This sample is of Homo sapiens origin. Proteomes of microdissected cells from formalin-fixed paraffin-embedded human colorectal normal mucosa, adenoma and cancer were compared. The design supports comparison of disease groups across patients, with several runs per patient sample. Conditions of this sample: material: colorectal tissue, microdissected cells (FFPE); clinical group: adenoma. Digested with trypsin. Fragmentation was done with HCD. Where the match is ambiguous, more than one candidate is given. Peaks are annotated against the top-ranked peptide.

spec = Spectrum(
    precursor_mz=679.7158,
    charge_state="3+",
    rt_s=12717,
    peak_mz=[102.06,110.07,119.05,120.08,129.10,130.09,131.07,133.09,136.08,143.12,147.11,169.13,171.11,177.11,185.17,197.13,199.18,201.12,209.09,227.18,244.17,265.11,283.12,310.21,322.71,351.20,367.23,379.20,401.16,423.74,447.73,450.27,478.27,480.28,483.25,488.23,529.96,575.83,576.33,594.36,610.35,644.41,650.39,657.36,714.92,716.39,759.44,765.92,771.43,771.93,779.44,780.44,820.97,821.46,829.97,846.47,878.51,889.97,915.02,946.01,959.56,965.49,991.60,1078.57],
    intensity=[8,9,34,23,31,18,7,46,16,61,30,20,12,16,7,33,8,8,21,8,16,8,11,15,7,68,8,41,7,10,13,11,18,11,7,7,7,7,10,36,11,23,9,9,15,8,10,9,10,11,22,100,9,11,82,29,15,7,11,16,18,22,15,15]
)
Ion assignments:
| m/z | ion |
|---|---|
| 147.11 | y(1) +K |
| 644.41 | y(5) |
| 322.71 | y(5)^2 |
| 759.44 | y(6) +D |
| 846.47 | y(7) +S |
| 423.74 | y(7)^2 |
| 959.56 | y(8) +L |
| 480.28 | y(8)^2 |
| 650.39 | y(11)^2 +RAL |
| 714.92 | y(12)^2 +E |
| 780.44 | y(13)^2 +M |
| 829.97 | y(14)^2 +V |
| 915.02 | y(16)^2 +GL |
| 610.35 | y(16)^3 |
| 209.09 | b(2) +[Gln->pyro-Glu]-QP |
| 379.20 | b(4) +GL |
| 478.27 | b(5) +V |
| 447.73 | b(8)^2 +MER |
| 965.49 | b(9) +A |
| 483.25 | b(9)^2 |
| 1078.57 | b(10) +L |
| 946.01 | b(17)^2 |
| 129.10 | y(1)-H2O |
| 130.09 | y(1)-NH3 |
| 771.43 | y(13)-H2O^2 |
| 771.93 | y(13)-NH3^2 |
| 820.97 | y(14)-H2O^2 |
| 821.46 | y(14)-NH3^2 |
| 351.20 | a(4) |
| 450.27 | a(5) |
| 143.12 | int GL-CO |
| 171.11 | int GL |
| 199.18 | int LL-CO |
| 201.12 | int LS |
| 227.18 | int LL |
| 367.23 | int PGLV |
| 488.23 | int MERA |
| 102.06 | E immonium |
Peptide call: [Gln->pyro-Glu]-QPGLVMERALLSDERVLK
Assignment confidence: high, 99%
Modified residues: cyclisation to pyroglutamate on the N-terminus; Elemental formula: C89H153N25O27S; Calculated mass: 2036.1088 Da; Precursor mass error: +8.2 ppm; Protein's organism: Homo sapiens; Neutral mass: 2036.126 Da; Stretches of unproven order: Q1-P2, G3-L4, E14-L17